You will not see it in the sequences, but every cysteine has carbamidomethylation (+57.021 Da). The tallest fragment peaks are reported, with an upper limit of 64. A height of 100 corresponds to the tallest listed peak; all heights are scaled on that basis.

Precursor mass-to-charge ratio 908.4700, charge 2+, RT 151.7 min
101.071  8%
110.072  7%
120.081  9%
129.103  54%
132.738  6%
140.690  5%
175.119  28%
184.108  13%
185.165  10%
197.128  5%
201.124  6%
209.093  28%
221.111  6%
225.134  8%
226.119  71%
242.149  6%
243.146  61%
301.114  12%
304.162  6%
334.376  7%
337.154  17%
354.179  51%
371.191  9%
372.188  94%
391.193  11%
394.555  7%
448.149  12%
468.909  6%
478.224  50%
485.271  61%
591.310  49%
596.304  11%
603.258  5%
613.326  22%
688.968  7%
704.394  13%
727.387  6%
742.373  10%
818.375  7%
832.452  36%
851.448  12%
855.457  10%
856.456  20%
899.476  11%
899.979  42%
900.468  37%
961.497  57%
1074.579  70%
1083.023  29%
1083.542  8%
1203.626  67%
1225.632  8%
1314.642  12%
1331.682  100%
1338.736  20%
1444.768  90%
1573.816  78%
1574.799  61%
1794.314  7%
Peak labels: 175.119 -> y1; 304.162 -> y2; 391.193 -> y3; 478.224 -> y4; 591.310 -> y5; 704.394 -> y6; 832.452 -> y7; 961.497 -> y8; 1074.579 -> y9; 1203.626 -> y10; 1331.682 -> y11; 1444.768 -> y12; 1573.816 -> y13; 851.448 -> y14 2+; 243.146 -> b2; 372.188 -> b3; 485.271 -> b4; 613.326 -> b5; 742.373 -> b6; 855.457 -> b7; 1225.632 -> b10; 1338.736 -> b11; 1314.642 -> y11-NH3; 225.134 -> b2-H2O; 226.119 -> b2-NH3; 354.179 -> b3-H2O; 596.304 -> b5-NH3; 899.476 -> p-H2O 2+; 201.124 -> int LS; 242.149 -> int IQ; 371.191 -> int EIQ; 101.071 -> imm Q
Leading candidate: NKEIQELEQLLSSER
Match confidence: 90%
Modifications: none
Theoretical neutral mass: 1814.9374 Da
Explained intensity: 73%
Taxon: Homo sapiens
Residues whose order the peaks leave open: none

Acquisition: Sample source (organism): Homo sapiens. Experimental condition: material: cell line. Enzymatic digestion was performed using trypsin. Acquired with HCD fragmentation.